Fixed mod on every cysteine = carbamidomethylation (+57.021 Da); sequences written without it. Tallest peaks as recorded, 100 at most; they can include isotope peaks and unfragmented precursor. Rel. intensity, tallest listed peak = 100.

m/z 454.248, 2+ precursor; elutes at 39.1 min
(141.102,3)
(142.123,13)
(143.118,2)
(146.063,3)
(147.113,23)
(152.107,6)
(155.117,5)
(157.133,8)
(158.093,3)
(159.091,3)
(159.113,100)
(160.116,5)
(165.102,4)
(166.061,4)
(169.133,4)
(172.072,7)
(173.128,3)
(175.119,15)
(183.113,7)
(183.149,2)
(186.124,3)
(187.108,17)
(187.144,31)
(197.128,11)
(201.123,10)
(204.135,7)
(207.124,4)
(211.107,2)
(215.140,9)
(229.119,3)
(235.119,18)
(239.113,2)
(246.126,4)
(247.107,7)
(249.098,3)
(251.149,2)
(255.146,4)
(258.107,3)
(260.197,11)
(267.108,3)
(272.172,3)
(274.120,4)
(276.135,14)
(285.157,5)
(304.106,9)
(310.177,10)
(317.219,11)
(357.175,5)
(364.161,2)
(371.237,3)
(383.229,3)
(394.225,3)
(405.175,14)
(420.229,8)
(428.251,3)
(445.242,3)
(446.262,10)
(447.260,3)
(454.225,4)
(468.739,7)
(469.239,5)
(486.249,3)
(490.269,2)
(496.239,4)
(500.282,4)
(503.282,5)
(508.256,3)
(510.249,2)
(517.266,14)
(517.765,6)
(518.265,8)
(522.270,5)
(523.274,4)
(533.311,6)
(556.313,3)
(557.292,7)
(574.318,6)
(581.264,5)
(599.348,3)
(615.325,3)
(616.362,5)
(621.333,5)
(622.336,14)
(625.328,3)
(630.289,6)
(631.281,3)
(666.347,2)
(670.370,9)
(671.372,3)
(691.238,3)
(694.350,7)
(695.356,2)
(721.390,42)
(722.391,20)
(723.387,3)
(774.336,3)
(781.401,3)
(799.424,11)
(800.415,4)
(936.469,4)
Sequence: SVFQELGK
Estimated confidence: firm
Molecular formula: C41H66N10O13; Theoretical neutral mass: 906.4811 Da; Share of listed intensity explained: 38%; Bond coverage: 6 of 7; Source protein: Secretogranin-2 (SCG2, P20616); Protein positions: 199-206; Organism: Bos taurus; Precursor neutral mass: 906.481 Da; Cleavage: one end was not made by the enzyme; Order not fixed by the main ion series: S1-V2
Fragment ions: a2+ (159.113); y6+ (721.390); y1+ (147.113); y6+ M+1 (722.391); b2+ (187.108); int(FQE) (405.175); y3+ (317.219); y4+ (446.262); int(FQEL) (518.265); y5-NH3+ (557.292); y2+ (204.135); y5+ (574.318); a2+ M+1 (160.116); y4-H2O+ (428.251); y2-H2O+ (186.124); y5-H2O+ (556.313); precursor-H2O++ (445.242)

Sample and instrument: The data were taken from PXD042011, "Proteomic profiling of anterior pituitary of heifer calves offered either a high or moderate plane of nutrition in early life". The biological source of the sample is Bos taurus. The study asks how an enhanced plane of nutrition in early life affects the anterior pituitary proteome of heifer calves. Calves were fed a high or moderate plane of nutrition from 3 to 21 weeks of age. Anterior pituitary tissue was then harvested for label-free proteomics. Sample conditions: material: anterior pituitary; time: 21 weeks of age. Protein cleavage by trypsin. Acquired on Q Exactive HF with HCD.